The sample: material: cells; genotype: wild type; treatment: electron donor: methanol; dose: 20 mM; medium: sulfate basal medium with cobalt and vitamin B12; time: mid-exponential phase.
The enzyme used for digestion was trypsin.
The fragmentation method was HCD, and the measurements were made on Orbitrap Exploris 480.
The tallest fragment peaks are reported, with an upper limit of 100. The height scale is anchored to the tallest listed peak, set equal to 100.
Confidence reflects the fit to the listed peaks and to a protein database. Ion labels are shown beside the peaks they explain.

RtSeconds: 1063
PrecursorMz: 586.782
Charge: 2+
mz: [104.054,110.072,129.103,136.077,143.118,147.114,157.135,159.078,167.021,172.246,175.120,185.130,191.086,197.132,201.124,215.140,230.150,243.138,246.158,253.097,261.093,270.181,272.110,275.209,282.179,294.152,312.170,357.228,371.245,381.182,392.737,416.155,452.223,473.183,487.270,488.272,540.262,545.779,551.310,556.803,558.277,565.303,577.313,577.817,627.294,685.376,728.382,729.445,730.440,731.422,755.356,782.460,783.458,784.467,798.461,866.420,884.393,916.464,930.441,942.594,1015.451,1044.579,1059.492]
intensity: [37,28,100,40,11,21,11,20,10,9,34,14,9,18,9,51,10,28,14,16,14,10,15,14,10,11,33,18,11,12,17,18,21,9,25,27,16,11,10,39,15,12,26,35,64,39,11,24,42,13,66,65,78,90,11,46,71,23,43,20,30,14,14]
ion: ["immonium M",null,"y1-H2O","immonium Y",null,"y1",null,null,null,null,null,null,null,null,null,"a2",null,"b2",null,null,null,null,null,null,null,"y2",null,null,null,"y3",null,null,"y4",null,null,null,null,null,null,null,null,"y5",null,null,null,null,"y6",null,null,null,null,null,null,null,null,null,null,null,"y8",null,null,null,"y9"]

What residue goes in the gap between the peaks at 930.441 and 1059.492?
The gap is 129.051, which matches glutamate (E), residue mass 129.043.

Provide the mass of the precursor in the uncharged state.
The value is 1171.549 Da, the product of (m/z − 1.00728) and 2.

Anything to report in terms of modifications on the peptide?
Yes, this peptide carries oxidation on M9.

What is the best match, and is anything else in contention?
IESDYLASM[Oxidation]K
Conf.: confident, 99%